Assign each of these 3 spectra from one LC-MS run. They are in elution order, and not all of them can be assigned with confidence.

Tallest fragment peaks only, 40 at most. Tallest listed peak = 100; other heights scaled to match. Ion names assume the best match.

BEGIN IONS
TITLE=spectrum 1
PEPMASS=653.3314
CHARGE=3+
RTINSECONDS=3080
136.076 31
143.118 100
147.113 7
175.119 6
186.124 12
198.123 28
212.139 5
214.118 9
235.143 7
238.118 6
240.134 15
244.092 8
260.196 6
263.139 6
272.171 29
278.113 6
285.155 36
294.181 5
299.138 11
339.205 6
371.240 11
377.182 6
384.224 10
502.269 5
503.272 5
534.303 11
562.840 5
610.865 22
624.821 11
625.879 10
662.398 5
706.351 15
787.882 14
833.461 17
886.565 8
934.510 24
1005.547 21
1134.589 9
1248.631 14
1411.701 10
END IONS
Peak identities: 136.076 immonium Y; 143.118 a1; 175.119 y1; 186.124 y3 2+; 214.118 int(NV); 235.143 int(VY-CO); 244.092 int(NE); 263.139 int(VY); 272.171 y2; 278.113 int(YN); 285.155 b2; 371.240 y3; 377.182 int(NVY); 384.224 b3; 503.272 y9 2+; 534.303 y4; 624.821 y11 2+; 662.398 y5; 706.351 y12 2+; 787.882 y13 2+; 833.461 y7; 934.510 y8; 1005.547 y9; 1134.589 y10; 1248.631 y11; 1411.701 y12
Sequence: [+57.0215]-INVYYNEATGNKYVPR [70%] or other [30%]

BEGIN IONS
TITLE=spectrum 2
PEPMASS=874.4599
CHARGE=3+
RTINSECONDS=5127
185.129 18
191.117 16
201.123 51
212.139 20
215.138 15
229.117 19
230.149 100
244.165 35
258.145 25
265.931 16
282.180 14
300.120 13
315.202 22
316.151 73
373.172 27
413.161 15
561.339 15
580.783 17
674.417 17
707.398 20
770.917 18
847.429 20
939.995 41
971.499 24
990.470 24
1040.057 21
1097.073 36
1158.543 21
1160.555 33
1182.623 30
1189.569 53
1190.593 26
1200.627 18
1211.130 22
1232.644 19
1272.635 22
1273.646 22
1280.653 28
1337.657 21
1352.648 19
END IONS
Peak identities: 201.123 b2; 316.151 b3; 561.339 y5; 674.417 y6; 770.917 b14 2+; 847.429 y14 2+; 1097.073 y19 2+; 1211.130 y21 2+; 1280.653 y11
Sequence: SLDLDSIIAE[+57.0215]VKAQYEDIAQKSK [20%] or SLDLD[+57.0215]SIIAEVKAQYEDIAQKSK [10%] or SLDLDSIIAEVK[+57.0215]AQYEDIAQKSK [5%] or other [65%]

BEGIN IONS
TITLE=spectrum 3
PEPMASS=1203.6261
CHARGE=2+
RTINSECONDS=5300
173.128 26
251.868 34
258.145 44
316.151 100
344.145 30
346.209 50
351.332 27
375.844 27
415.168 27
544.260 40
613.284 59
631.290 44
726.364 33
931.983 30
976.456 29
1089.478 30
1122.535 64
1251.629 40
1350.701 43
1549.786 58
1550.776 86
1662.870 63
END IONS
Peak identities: 173.128 a2; 258.145 y2-NH3; 316.151 b3; 344.145 int(DLD); 346.209 y3; 544.260 b5; 613.284 b6-H2O; 631.290 b6; 726.364 b7-H2O; 931.983 y16 2+; 1122.535 y9; 1549.786 y13; 1550.776 y13 isotope; 1662.870 y14
Sequence: SLDLDSIIAEVKAQYE[+57.0215]DIAQK [20%] or SLDLDSIIAEVKAQYED[+57.0215]IAQK [15%] or other [65%]

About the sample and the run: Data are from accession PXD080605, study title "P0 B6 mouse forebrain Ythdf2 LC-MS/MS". The analysed material came from Mus musculus. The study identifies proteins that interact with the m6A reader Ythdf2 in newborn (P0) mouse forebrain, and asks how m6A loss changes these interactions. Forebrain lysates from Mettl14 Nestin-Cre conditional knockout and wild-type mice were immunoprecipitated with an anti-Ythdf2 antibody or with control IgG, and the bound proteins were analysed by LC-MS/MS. Sample details: strain: C57BL/6; material: forebrain; time: postnatal day 0; genotype: wild type; treatment: Ythdf2 antibody pull-down; extract: co-immunoprecipitation, in-gel digest. Peptides were produced with trypsin as the protease. Acquisition details: instrument Q Exactive Plus, fragmentation HCD.